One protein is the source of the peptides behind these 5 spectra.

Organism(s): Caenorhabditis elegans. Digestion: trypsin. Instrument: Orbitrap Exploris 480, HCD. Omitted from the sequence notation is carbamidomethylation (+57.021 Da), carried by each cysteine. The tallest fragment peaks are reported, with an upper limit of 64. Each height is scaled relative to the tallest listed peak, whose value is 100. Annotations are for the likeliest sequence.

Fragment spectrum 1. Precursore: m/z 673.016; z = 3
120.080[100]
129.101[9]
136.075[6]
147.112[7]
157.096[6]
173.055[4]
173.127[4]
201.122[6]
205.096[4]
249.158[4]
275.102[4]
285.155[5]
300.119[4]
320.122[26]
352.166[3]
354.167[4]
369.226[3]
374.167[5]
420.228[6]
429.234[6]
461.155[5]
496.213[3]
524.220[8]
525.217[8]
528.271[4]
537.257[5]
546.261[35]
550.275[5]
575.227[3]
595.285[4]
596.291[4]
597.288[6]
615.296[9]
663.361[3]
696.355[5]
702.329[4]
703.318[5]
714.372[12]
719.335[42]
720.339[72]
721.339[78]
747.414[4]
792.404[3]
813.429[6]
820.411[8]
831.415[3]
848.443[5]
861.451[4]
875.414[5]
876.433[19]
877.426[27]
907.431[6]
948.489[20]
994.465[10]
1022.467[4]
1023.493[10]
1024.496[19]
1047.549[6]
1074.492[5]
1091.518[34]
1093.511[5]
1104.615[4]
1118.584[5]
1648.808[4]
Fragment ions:
546.261,y10++
1091.518,y10
714.372,b7
994.465,y9
129.101,y1-H2O
147.112,y1
813.429,b8
429.234,b4
907.431,y8
537.257,y10-H2O++
550.275,y5
1074.492,y10-NH3
696.355,b7-H2O
663.361,y6
792.404,y7
ID: VSELVDAVIPSDELSNTTK
Assignment confidence: confident

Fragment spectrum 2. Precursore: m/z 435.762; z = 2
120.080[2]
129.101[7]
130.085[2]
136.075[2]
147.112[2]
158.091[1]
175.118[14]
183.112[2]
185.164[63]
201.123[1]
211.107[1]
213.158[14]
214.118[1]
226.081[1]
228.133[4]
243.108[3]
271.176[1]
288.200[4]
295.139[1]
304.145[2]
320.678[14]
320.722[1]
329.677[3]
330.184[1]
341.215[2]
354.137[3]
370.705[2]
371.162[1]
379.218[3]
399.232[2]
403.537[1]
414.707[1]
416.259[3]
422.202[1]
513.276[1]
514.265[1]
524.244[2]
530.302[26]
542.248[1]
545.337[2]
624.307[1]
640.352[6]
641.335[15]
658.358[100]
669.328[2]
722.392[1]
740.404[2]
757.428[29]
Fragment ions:
658.358,y5
185.164,a2
757.428,y6
530.302,y4
641.335,y5-NH3
213.158,b2
175.118,y1
228.133,VQ internal
288.200,y2
379.218,y6++
416.259,y3
243.108,QN internal
341.215,b3
370.705,y6-NH3++
740.404,y6-NH3
399.232,y3-NH3
513.276,y4-NH3
271.176,y2-NH3
371.162,QNQ internal
158.091,y1-NH3
ID: IVQNQIR
Assignment confidence: confident

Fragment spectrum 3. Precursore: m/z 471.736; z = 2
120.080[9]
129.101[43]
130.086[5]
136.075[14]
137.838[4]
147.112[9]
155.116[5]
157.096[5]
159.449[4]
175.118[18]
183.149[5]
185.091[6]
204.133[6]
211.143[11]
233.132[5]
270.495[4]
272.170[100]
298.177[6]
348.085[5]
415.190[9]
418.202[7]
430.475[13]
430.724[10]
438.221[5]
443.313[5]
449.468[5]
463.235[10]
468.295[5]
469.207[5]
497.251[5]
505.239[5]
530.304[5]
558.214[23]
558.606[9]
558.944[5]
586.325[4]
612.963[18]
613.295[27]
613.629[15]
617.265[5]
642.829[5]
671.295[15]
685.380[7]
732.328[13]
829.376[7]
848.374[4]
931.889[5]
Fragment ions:
272.170,y2
558.214,PSSNGD internal
175.118,y1
671.295,b7
732.328,y7
211.143,b2
415.190,y8++
829.376,y8
298.177,b3
183.149,a2
ID: LPSSNGDPR
Assignment confidence: fairly confident

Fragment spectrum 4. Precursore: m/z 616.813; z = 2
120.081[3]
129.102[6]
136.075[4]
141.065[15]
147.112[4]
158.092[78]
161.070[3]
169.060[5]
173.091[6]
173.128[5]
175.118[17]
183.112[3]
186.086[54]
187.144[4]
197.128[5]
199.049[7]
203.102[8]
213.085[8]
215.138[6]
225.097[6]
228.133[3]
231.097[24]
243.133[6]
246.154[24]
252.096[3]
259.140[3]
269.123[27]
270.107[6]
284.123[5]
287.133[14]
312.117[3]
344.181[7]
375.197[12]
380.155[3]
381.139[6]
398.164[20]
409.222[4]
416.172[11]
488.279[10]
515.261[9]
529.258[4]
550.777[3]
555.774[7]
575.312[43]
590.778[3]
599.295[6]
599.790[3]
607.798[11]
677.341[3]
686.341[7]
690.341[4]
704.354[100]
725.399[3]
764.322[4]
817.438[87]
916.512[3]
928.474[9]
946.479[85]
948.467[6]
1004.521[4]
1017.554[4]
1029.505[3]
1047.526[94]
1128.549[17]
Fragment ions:
704.354,y6
1047.526,y9
817.438,y7
946.479,y8
158.092,a2
186.086,b2
575.312,y5
269.123,b3-H2O
246.154,y2
231.097,TE internal
398.164,b4-H2O
175.118,y1
287.133,b3
375.197,y3
416.172,b4
607.798,p-H2O++
488.279,y4
928.474,y8-H2O
515.261,y9-H2O++
213.085,TE-H2O internal
203.102,TE-CO internal
686.341,y6-H2O
344.181,TEI internal
270.107,b3-NH3
243.133,EI internal
173.091,AT internal
215.138,EI-CO internal
169.060,b2-NH3
409.222,y7++
529.258,b5
550.777,y10-H2O++
259.140,a3
ID: NATEIESLEAR
Assignment confidence: fairly confident

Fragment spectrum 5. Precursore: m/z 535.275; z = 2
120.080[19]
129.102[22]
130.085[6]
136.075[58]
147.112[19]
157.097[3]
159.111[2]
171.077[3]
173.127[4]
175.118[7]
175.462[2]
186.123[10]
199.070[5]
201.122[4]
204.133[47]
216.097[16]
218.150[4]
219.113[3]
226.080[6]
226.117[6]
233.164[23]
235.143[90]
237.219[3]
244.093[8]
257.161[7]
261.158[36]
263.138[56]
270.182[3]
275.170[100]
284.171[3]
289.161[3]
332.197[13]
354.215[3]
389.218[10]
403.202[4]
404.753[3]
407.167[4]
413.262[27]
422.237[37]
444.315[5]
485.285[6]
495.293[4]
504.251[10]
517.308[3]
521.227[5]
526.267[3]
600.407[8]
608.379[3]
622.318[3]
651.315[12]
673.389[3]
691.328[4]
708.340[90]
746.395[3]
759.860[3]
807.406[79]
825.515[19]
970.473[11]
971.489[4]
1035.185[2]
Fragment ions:
235.143,a2
708.340,y6
807.406,y7
136.075,imm Y
263.138,b2
129.102,VG-CO internal
120.080,imm F
216.097,TN internal
651.315,y5
970.473,y8
504.251,y4
175.118,y1
403.202,y3
157.097,VG internal
526.267,p-H2O++
289.161,y2
ID: VYVGFTNNR
Assignment confidence: confident

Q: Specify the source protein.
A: Protein npp-24 (npp-24, Q09372).

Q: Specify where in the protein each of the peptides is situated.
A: VYVGFTNNR (34-42), LPSSNGDPR (299-307), IVQNQIR (308-314), VSELVDAVIPSDELSNTTK (356-374), NATEIESLEAR (632-642).

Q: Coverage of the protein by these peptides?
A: The protein has 655 residues and they cover 55 of them (8%).